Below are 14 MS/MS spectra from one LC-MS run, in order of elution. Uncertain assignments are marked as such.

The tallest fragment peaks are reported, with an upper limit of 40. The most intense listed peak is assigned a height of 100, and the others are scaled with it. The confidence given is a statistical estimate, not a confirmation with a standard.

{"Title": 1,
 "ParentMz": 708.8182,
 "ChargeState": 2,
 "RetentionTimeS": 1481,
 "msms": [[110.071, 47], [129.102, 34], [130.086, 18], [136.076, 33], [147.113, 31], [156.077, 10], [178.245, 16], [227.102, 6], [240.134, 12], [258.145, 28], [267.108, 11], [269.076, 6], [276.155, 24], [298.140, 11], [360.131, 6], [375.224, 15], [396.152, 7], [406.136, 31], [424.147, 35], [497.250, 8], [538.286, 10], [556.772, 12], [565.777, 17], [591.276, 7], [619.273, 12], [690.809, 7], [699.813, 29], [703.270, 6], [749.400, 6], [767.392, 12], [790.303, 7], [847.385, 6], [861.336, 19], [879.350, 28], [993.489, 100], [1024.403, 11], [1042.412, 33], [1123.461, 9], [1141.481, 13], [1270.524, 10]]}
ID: [+42.0106]-EDHPEASAYVEK
Est. probability: 0.60
Alternative assignments: something unlisted 0.40
Peak labels: immonium H (110.071), y_1-H2O (129.102), y_1-NH3 (130.086), immonium Y (136.076), y_1 (147.113), internal PE (227.102), y_2-H2O (258.145), b_2-H2O (269.076), y_2 (276.155), internal PEA (298.140), y_3 (375.224), a_3 (396.152), b_3-H2O (406.136), b_3 (424.147), y_9²⁺ (497.250), y_4 (538.286), y_10-H2O²⁺ (556.772), y_10²⁺ (565.777), internal PEASAY (619.273), precursor-H2O²⁺ (699.813), b_6-H2O (703.270), y_7 (767.392), b_7-H2O (790.303), b_8-H2O (861.336), b_8 (879.350), y_9 (993.489), b_9-H2O (1024.403), b_9 (1042.412), b_10-H2O (1123.461), b_10 (1141.481), b_11 (1270.524)

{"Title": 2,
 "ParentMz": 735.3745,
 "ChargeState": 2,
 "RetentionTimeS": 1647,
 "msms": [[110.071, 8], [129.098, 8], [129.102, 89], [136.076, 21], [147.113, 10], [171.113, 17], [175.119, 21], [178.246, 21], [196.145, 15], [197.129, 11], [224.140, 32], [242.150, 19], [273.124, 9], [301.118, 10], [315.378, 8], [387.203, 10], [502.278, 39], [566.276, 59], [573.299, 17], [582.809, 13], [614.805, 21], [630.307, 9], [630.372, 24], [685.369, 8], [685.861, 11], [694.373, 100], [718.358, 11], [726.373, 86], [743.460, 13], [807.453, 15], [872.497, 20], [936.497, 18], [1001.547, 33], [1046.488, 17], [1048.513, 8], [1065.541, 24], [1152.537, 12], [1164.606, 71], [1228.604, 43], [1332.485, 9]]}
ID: [+42.0106]-AKYEELKPM[+15.9949]FR
Est. probability: 0.70
Alternative assignments: AK[+42.0106]YEELKPM[+15.9949]FR 0.10; something unlisted 0.20
The peaks do not settle the modification site.
Peak labels (top candidate): immonium Y (136.076), y_1 (175.119), b_2-H2O (224.140), b_2 (242.150), b_3-H2O (387.203), y_4-CH4SO (502.278), y_4 (566.276), y_9-CH4SO²⁺ (582.809), y_9²⁺ (614.805), y_5-CH4SO (630.372), y_5 (694.373), precursor-H2O²⁺ (726.373), y_6-CH4SO (743.460), y_6 (807.453), y_7-CH4SO (872.497), y_7 (936.497), y_8-CH4SO (1001.547), y_8-NH3 (1048.513), y_8 (1065.541), y_9-CH4SO (1164.606), y_9 (1228.604)

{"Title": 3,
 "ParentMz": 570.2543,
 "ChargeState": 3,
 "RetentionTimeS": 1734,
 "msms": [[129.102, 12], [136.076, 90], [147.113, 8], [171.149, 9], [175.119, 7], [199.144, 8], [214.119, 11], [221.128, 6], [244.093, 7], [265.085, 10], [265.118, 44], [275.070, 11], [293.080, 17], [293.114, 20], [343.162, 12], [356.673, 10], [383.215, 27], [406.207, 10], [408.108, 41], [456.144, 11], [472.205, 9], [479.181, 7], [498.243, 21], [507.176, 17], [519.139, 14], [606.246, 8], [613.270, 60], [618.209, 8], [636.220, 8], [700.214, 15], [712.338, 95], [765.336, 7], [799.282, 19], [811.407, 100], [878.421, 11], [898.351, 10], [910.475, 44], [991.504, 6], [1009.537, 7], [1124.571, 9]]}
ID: YEM[+31.9898]EDVVVVDDHAR
Est. probability: 0.90
Intensity explained: 84%
Peak labels: immonium Y (136.076), internal VV-CO (171.149), y_1 (175.119), internal VV (199.144), internal EM[+31.9898]-CO (265.085), a_2 (265.118), internal EM[+31.9898]-H2O (275.070), internal EM[+31.9898] (293.080), b_2 (293.114), y_6²⁺ (356.673), y_3 (383.215), y_7²⁺ (406.207), internal M[+31.9898]ED (408.108), b_3 (456.144), y_4 (498.243), internal M[+31.9898]EDV (507.176), y_5 (613.270), b_5 (700.214), y_6 (712.338), b_6 (799.282), y_7 (811.407), b_7 (898.351), y_8 (910.475), y_9 (1009.537), y_10 (1124.571)

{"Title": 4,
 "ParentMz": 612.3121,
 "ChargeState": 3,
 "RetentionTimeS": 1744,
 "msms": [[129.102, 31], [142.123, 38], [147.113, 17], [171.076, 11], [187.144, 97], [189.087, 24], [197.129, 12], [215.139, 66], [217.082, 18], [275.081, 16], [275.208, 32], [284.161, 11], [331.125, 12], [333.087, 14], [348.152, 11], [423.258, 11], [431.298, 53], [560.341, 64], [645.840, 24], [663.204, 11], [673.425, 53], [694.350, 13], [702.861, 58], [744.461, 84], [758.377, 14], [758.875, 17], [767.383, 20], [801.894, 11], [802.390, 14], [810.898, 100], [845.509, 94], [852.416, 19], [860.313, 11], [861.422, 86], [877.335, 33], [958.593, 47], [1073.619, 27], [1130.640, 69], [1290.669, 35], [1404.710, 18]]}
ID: ITSENCGDLTAIEGVKGK
Est. probability: 0.90
Intensity explained: 62%
Peak labels: y_1-H2O (129.102), y_1 (147.113), internal TS-H2O (171.076), a_2 (187.144), internal TS (189.087), b_2-H2O (197.129), b_2 (215.139), internal SE (217.082), internal NCG (275.081), b_3-H2O (284.161), internal SEN (331.125), y_4 (431.298), y_13²⁺ (645.840), y_14-NH3²⁺ (694.350), y_14²⁺ (702.861), y_15-H2O²⁺ (758.377), y_15-NH3²⁺ (758.875), y_15²⁺ (767.383), y_16-H2O²⁺ (801.894), y_16-NH3²⁺ (802.390), y_16²⁺ (810.898), y_17-H2O²⁺ (852.416), y_17²⁺ (861.422), y_11 (1130.640), y_13 (1290.669), y_14 (1404.710)

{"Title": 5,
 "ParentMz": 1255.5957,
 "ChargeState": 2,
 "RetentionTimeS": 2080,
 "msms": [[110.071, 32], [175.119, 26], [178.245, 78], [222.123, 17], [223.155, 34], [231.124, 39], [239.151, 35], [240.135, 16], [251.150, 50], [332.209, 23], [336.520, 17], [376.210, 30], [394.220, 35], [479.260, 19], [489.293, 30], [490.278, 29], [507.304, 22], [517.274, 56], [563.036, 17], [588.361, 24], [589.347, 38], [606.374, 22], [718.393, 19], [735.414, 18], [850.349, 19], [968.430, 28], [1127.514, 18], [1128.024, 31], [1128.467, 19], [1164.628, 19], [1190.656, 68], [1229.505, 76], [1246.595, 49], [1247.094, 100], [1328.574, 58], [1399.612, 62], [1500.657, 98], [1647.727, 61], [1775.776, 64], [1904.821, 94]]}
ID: QKHLVEQFTAVTC[+57.0215]TW[+3.9949]C[+57.0215]PTGSR
Est. probability: 0.90
Intensity explained: 84%
Peak labels: immonium H (110.071), y_1 (175.119), internal HL-CO (223.155), b_2-H2O (239.151), b_2-NH3 (240.135), internal HL (251.150), b_3-H2O (376.210), b_3 (394.220), internal HLVE (479.260), b_4-H2O (489.293), b_4-NH3 (490.278), b_4 (507.304), y_5 (517.274), b_5-H2O (588.361), b_5-NH3 (589.347), b_5 (606.374), b_6-NH3 (718.393), b_6 (735.414), y_7-NH3 (850.349), y_8 (968.430), y_19²⁺ (1127.514), y_19²⁺ 13C (1128.024), y_9 (1128.467), b_10-H2O (1164.628), y_10 (1229.505), precursor-H2O²⁺ (1246.595), precursor-NH3²⁺ (1247.094), y_11 (1328.574), y_12 (1399.612), y_13 (1500.657), y_14 (1647.727), y_15 (1775.776), y_16 (1904.821)

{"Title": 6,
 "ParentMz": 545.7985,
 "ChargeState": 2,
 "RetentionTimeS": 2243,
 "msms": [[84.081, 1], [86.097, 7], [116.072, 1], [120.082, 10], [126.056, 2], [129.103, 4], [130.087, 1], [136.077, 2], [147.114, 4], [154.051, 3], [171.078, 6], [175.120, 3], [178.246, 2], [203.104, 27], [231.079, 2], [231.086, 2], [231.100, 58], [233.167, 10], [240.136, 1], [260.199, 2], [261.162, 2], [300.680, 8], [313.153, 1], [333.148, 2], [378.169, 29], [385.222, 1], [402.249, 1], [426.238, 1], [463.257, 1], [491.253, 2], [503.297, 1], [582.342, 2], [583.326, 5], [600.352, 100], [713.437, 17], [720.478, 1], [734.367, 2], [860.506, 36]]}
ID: SE[+14.0157]FIPTNLR
Est. probability: 0.90
Intensity explained: 89%
Peak labels: immonium L/I (86.097), immonium F (120.082), y_1 (175.120), a_2 (203.104), b_2 (231.100), internal FI-CO (233.167), internal FI (261.162), y_5²⁺ (300.680), internal PTN (313.153), b_3 (378.169), y_3-NH3 (385.222), y_3 (402.249), internal IPTN (426.238), a_4 (463.257), b_4 (491.253), y_4 (503.297), y_5-H2O (582.342), y_5-NH3 (583.326), y_5 (600.352), y_6 (713.437), y_7 (860.506)

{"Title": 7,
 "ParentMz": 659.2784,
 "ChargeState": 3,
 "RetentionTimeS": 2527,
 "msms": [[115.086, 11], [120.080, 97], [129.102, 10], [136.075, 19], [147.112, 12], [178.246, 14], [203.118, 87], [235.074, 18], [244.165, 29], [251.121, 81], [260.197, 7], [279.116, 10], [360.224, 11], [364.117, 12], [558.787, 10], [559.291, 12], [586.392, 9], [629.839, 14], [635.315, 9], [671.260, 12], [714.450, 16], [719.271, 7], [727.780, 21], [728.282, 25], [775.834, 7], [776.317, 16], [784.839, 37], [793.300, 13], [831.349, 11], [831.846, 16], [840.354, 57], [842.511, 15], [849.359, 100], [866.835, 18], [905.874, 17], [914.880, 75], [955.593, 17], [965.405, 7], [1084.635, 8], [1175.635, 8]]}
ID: FMEAVNYGYIDNYNPK with a calcium ion in place of two protons (+37.947 Da); the site is not settled
Est. probability: 0.40
Alternative assignments: something unlisted 0.60
Peak labels: immonium F (120.080), y_1-H2O (129.102), immonium Y (136.075), y_1 (147.112), y_2 (244.165), a_2 (251.121), b_2 (279.116), y_5 (635.315), y_13-H2O²⁺ (775.834), y_13-NH3²⁺ (776.317), y_13²⁺ (784.839), y_14-H2O²⁺ (840.354), y_14²⁺ (849.359), y_15-H2O²⁺ (905.874), y_15²⁺ (914.880)

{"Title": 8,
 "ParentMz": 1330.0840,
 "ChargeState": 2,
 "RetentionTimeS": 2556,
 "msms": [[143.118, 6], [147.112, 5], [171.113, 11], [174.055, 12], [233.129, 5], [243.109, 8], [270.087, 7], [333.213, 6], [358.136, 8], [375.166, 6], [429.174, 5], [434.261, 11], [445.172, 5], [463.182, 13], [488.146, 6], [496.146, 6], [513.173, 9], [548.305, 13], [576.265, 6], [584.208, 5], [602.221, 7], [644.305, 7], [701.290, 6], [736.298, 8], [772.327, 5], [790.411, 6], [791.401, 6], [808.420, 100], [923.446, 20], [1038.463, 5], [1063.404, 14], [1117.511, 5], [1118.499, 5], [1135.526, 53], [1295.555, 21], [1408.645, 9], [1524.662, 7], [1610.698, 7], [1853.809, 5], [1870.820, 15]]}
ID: AVW[+3.9949]NQDAPYSDLC[+57.0215]PDDPYNTSVK
Est. probability: 0.85
Alternative assignments: something unlisted 0.15
Intensity explained: 79%
Peak labels: a_2 (143.118), y_1 (147.112), b_2 (171.113), internal NQ (243.109), y_3 (333.213), internal NQD (358.136), internal PYN (375.166), internal NQDA (429.174), y_4 (434.261), internal PYSD (463.182), internal C[+57.0215]PDD (488.146), y_5 (548.305), internal PYSDL (576.265), b_6-NH3 (701.290), internal PYSDLC[+57.0215] (736.298), b_7-NH3 (772.327), y_7-H2O (790.411), y_7 (808.420), y_8 (923.446), y_10-H2O (1117.511), b_10-H2O (1118.499), y_10 (1135.526), y_11 (1295.555), y_12 (1408.645), y_14 (1610.698), y_16 (1870.820)

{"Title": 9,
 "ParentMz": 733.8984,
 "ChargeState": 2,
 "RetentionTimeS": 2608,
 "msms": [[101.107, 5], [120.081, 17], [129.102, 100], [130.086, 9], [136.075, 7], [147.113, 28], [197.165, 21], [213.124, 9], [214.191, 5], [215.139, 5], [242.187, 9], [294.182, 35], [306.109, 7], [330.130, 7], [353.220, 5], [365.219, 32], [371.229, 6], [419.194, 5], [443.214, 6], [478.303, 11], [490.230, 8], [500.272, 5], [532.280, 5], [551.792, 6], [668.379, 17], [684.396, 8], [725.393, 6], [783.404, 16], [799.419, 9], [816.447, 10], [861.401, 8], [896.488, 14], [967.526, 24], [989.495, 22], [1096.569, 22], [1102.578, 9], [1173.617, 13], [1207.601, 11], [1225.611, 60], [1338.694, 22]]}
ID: KIEEALDW[+3.9949]IAFK
Est. probability: 0.90
Intensity explained: 91%
Peak labels: a_1 (101.107), immonium F (120.081), y_1-H2O (129.102), y_1-NH3 (130.086), y_1 (147.113), a_2 (214.191), b_2 (242.187), y_2 (294.182), internal DW[+3.9949] (306.109), internal EEA (330.130), b_3-H2O (353.220), y_3 (365.219), b_3 (371.229), internal LDW[+3.9949] (419.194), internal IEEA (443.214), y_4 (478.303), internal ALDW[+3.9949] (490.230), b_4 (500.272), internal LDW[+3.9949]I (532.280), b_9²⁺ (551.792), y_5 (668.379), b_6 (684.396), precursor-NH3²⁺ (725.393), y_6 (783.404), b_7 (799.419), y_7 (896.488), y_8 (967.526), b_8 (989.495), y_9 (1096.569), b_9 (1102.578), b_10 (1173.617), y_10-H2O (1207.601), y_10 (1225.611), y_11 (1338.694)

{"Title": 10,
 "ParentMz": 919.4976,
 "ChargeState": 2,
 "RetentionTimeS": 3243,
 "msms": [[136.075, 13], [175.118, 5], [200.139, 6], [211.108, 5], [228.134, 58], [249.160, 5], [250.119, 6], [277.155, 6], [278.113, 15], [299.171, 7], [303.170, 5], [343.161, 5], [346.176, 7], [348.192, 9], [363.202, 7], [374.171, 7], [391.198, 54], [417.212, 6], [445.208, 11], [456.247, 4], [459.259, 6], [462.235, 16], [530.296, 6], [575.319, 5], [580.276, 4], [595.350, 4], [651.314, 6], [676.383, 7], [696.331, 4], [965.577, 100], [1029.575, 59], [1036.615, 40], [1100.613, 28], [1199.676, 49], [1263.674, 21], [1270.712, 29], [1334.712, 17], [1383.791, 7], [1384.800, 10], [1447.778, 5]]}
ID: INYLAYAPE[+14.0157]IAAVM[+15.9949]LR
Est. probability: 0.85
Alternative assignments: something unlisted 0.15
Intensity explained: 88%
Peak labels: immonium Y (136.075), y_1 (175.118), a_2 (200.139), b_2-NH3 (211.108), b_2 (228.134), internal YL-CO (249.160), internal NY-CO (250.119), internal YL (277.155), internal NY (278.113), internal YLA (348.192), a_3 (363.202), b_3-NH3 (374.171), b_3 (391.198), internal NYLA (462.235), b_5 (575.319), y_6 (676.383), y_9-CH4SO (965.577), y_9 (1029.575), y_10-CH4SO (1036.615), y_10 (1100.613), y_11-CH4SO (1199.676), y_11 (1263.674), y_12-CH4SO (1270.712), y_12 (1334.712), y_13-CH4SO (1383.791), y_13-CH4SO 13C (1384.800)

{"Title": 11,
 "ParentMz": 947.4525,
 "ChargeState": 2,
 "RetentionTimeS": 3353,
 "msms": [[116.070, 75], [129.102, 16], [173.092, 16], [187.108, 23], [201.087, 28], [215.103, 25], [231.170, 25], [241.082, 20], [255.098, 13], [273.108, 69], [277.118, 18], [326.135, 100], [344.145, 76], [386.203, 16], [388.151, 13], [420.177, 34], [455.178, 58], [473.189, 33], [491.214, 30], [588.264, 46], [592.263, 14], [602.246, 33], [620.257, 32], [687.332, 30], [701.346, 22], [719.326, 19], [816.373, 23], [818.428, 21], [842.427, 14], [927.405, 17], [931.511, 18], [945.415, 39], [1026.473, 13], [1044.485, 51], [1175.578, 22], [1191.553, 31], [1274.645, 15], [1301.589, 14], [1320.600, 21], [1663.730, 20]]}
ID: E[+14.0157]AEEFVEDIKDAASDVL
Est. probability: 0.45
Alternative assignments: EAE[+14.0157]EFVEDIKDAASDVL 0.45
The peaks do not settle the modification site.
Peak labels (top candidate): a_1 (116.070), internal AE-CO (173.092), a_2 (187.108), internal AE (201.087), b_2 (215.103), y_2 (231.170), internal EF (277.118), b_3-H2O (326.135), b_3 (344.145), internal KDAA (386.203), b_4-H2O (455.178), b_4 (473.189), internal FVED (491.214), a_5 (592.263), b_5-H2O (602.246), b_5 (620.257), b_6 (719.326), y_8 (818.428), y_9 (931.511), y_11 (1175.578), y_12 (1274.645), b_11-H2O (1301.589), b_15 (1663.730)

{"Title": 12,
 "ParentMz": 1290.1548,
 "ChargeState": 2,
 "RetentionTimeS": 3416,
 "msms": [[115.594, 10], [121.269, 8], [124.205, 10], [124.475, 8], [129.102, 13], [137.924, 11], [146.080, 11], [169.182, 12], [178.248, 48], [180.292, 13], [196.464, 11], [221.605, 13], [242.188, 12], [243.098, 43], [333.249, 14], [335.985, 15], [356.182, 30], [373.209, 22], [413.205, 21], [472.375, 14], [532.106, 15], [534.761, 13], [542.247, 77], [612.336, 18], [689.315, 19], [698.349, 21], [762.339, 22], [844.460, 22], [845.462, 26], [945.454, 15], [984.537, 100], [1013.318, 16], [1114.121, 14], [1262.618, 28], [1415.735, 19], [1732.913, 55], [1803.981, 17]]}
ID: [+26.0157]-TDIGEFSAPFILYDPSGEIKPEK
Est. probability: 0.40
Alternative assignments: something unlisted 0.60
Peak labels: y_1-H2O (129.102), internal IK (242.188), b_2 (243.098), b_3 (356.182), y_3 (373.209), b_4 (413.205), b_5 (542.247), internal PSGEIK (612.336), b_6 (689.315), y_9 (984.537), y_11 (1262.618), y_15 (1732.913)

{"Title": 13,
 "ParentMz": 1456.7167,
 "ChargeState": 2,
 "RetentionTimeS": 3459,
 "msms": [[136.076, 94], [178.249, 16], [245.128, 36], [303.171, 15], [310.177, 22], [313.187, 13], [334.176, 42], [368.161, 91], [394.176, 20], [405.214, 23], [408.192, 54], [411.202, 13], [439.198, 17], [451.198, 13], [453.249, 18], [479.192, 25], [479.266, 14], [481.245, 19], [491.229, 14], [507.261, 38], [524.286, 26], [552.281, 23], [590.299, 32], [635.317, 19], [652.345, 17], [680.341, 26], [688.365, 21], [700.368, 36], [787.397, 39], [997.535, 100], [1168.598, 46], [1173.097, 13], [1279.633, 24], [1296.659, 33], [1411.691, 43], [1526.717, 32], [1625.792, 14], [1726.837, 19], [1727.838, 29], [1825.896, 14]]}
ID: FGYLAQPFYVTVDN[+0.9840]QGNPLSGSFVYK
Est. probability: 0.98
Intensity explained: 81%
Peak labels: immonium Y (136.076), internal PF (245.128), y_2 (310.177), internal LAQ (313.187), internal GYL (334.176), b_3 (368.161), internal GYLA (405.214), internal PFY (408.192), a_4 (453.249), b_4 (481.245), internal PFYV (507.261), a_5 (524.286), b_5 (552.281), a_6 (652.345), b_6 (680.341), y_6 (700.368), y_7 (787.397), y_9 (997.535), y_11 (1168.598), y_12-NH3 (1279.633), y_12 (1296.659), y_13 (1411.691), y_14 (1526.717), y_15 (1625.792), y_16 (1726.837), y_16 13C (1727.838), y_17 (1825.896)

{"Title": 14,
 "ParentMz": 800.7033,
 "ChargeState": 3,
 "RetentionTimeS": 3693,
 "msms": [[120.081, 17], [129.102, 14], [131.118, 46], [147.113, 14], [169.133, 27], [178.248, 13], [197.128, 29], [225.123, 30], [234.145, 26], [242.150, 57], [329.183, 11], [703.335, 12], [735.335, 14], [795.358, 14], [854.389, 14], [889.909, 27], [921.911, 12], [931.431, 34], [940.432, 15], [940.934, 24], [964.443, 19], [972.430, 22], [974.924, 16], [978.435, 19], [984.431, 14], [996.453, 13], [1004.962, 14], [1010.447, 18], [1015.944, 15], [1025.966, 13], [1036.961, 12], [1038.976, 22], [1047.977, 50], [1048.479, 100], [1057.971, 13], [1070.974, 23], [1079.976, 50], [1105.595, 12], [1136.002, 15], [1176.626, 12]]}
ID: LQSQTAGGLM[+15.9949]SLLDMFSGGAFSK + a potassium ion in place of a proton (+37.956 Da) (site open)
Est. probability: 0.40
Alternative assignments: something unlisted 0.60
Peak labels: immonium F (120.081), y_1-H2O (129.102), y_1 (147.113), b_2-NH3 (225.123), y_2 (234.145), b_2 (242.150), b_3 (329.183), y_18-CH4SO²⁺ (889.909), y_18²⁺ (921.911), y_9 (931.431), y_19-CH4SO²⁺ (940.432), y_19-CH4SO²⁺ 13C (940.934), y_19²⁺ (972.430), y_21-CH4SO²⁺ (1047.977), y_21-CH4SO²⁺ 13C (1048.479), y_21-H2O²⁺ (1070.974), y_21²⁺ (1079.976)

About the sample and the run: The sample was sourced from Prevotella intermedia ATCC 25611 = DSM 20706. Recorded for this sample: strain: ATCC 25611. Protein digestion was performed with trypsin. Instrument of acquisition: Orbitrap Fusion Lumos.